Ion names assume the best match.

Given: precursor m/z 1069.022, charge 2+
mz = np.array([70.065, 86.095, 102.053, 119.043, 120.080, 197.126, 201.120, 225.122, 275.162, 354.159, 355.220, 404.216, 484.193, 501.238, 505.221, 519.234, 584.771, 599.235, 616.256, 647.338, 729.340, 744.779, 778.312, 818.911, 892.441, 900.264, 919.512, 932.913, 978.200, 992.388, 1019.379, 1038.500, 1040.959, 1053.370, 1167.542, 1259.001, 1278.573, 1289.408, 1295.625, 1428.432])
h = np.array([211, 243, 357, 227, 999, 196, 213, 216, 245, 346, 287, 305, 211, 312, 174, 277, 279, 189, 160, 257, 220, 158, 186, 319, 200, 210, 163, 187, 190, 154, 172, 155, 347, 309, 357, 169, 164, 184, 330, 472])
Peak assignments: 404.22: y3 +EQK, 519.23: y4 +D, 647.34: y5 +K, 1038.50: y8 +EYV, 1167.54: y9 +E, 1295.63: y10 +Q, 818.91: y13^2 +IDI, 892.44: y14^2 +F, 225.12: b2 +(pyro)-QL, 501.24: b4 +EF, 729.34: b6 +ID, 1278.57: y10-NH3, 197.13: a2, 86.10: L/I immonium, 120.08: F immonium
Rank 1: (pyro)-QLEFIDIQEEYVKDEQK
Confidence: 0.98
Other candidates: nothing close
Formula: C96H145N21O34
Backbone bonds with an ion: 10 of 16
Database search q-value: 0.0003
Measured neutral mass: 2136.029 Da
Order not shown by the fragments: Q1-L2, I5-D6, E10-V12, E15-K17

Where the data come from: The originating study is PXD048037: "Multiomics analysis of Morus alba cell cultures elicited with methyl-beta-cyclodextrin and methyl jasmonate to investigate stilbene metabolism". The specimen is from Morus alba. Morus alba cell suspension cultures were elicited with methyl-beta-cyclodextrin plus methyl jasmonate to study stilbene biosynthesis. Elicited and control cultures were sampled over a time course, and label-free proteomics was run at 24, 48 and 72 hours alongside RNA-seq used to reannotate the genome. Recorded for this sample: material: suspension culture cells; extract: total protein, phenol extraction, tryptic digest. The sample was digested using trypsin. The fragmentation method was CID, and the measurements were made on 6550 iFunnel Q-TOF LC/MS.